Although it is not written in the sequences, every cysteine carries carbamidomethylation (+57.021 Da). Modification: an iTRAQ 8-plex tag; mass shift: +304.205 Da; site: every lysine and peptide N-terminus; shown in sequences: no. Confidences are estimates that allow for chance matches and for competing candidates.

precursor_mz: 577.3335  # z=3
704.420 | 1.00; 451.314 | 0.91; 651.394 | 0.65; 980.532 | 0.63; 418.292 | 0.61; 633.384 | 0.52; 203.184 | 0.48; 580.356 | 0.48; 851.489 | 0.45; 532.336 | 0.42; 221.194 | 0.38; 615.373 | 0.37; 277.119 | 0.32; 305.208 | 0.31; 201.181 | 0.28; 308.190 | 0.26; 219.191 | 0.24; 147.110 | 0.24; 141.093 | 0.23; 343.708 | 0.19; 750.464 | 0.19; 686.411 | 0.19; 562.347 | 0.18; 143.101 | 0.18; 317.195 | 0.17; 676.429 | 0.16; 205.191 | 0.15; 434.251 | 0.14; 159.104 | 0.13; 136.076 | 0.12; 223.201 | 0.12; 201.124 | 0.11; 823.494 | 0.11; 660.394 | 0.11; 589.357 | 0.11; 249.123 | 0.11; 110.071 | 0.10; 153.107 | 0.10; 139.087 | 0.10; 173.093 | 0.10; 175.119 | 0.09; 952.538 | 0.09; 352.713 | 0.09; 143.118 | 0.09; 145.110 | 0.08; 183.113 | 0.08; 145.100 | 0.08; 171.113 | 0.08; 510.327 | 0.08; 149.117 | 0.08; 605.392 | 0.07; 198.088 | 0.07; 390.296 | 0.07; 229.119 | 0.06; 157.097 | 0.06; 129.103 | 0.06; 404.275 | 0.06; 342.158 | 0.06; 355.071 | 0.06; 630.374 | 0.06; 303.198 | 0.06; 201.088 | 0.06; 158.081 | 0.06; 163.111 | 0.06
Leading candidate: LNTAFEVAEK
P(correct): 0.99
Explained intensity: 61%; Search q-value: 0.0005; Precursor neutral mass: 1728.979 Da; Specificity: one end was not made by the enzyme
Annotated peaks:
| m/z | ion |
|---|---|
| 143.12 | VA-CO internal |
| 171.11 | VA internal |
| 173.09 | TA internal |
| 201.12 | EV-CO internal |
| 229.12 | EV internal |
| 249.12 | FE-CO internal |
| 277.12 | FE internal |
| 317.20 | y3-H2O++ |
| 390.30 | a1 |
| 418.29 | b1 |
| 451.31 | y1 |
| 532.34 | b2 |
| 562.35 | y2-H2O |
| 580.36 | y2 |
| 605.39 | a3 |
| 615.37 | b3-H2O |
| 633.38 | b3 |
| 651.39 | y3 |
| 676.43 | a4 |
| 686.41 | b4-H2O |
| 704.42 | b4 |
| 750.46 | y4 |
| 823.49 | a5 |
| 851.49 | b5 |
| 952.54 | a6 |
| 980.53 | b6 |

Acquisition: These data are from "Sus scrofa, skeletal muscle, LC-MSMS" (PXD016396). This sample is of Sus scrofa domesticus origin. Experimental condition: run type: fraction series; strain: Duroc x Landrace x Large White crossbred; material: longissimus dorsi skeletal muscle; multiplexed diets: control (1.31% lysine), lysine deficiency (0.83% lysine), lysine rescue, pooled reference; fraction: 12. The protease used was trypsin. Measured on Orbitrap Fusion (HCD).